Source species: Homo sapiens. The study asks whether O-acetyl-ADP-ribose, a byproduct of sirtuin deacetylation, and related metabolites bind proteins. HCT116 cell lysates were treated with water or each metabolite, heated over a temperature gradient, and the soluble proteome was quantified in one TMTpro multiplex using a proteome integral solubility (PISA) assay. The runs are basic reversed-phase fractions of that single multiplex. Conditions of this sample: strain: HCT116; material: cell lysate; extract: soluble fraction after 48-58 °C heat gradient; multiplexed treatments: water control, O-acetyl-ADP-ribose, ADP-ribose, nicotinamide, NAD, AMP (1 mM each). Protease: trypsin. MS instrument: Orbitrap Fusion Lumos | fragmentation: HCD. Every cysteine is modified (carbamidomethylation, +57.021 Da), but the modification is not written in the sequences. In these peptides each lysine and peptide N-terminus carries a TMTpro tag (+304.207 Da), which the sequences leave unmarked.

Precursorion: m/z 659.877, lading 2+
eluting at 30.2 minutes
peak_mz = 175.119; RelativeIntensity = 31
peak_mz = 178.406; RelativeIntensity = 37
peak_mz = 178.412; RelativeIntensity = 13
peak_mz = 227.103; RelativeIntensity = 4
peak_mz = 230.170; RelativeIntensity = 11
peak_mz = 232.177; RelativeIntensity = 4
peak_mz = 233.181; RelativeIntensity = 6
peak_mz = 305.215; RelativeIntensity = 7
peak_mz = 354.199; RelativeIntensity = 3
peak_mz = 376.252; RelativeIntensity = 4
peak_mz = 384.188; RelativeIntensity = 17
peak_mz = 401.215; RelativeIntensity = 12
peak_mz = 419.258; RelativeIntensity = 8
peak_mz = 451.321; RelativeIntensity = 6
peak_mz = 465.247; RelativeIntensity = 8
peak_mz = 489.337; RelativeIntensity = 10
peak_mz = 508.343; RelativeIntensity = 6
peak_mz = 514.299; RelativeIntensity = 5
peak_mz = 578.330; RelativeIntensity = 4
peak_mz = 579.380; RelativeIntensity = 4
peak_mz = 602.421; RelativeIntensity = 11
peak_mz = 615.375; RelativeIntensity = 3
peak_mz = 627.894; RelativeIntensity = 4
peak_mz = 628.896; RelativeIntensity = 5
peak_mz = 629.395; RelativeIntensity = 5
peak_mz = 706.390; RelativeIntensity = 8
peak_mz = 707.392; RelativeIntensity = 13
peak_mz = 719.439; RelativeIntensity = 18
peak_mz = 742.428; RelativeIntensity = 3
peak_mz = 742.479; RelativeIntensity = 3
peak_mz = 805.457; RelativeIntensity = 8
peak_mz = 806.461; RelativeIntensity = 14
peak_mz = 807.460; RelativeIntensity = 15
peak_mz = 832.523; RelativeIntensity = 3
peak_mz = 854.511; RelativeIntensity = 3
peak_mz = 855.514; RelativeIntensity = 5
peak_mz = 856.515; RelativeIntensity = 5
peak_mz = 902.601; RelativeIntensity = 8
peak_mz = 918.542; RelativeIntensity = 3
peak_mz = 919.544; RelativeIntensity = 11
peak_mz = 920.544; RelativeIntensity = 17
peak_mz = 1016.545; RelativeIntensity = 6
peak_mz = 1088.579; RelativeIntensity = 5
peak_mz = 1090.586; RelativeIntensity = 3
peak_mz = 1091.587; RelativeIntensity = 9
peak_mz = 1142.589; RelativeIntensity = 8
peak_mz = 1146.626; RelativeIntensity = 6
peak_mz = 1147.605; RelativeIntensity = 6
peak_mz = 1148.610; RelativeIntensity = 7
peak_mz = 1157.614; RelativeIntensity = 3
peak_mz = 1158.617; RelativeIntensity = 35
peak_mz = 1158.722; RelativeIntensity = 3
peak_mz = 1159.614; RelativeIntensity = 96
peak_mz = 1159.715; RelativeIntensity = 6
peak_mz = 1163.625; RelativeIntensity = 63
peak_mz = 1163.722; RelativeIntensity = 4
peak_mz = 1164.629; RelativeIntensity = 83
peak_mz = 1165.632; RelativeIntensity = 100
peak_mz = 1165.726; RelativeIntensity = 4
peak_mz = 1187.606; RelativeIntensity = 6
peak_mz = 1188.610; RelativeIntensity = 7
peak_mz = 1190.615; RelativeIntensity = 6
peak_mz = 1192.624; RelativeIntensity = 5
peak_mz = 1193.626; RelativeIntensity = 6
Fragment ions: 175.119 = y1 +R | 401.215 = y3 +PE | 514.299 = y4 +L | 854.511 = y7 +LQV | 465.247 = b1 +C | 578.330 = b2 +L | 706.390 = b3 +Q | 805.457 = b4 +V | 918.542 = b5 +L | 384.188 = y3-NH3 | 305.215 = intact tag
Proposed peptide: CLQVLPER (prob. 0.90)
Modified residues: only the fixed ones
Monoisotopic mass: 1317.7399 Da
Intensity explained: 13%
Bond coverage: 6 of 7
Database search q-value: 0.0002
Observed mass: 1317.739 Da
Residues whose order the peaks leave open: P6-E7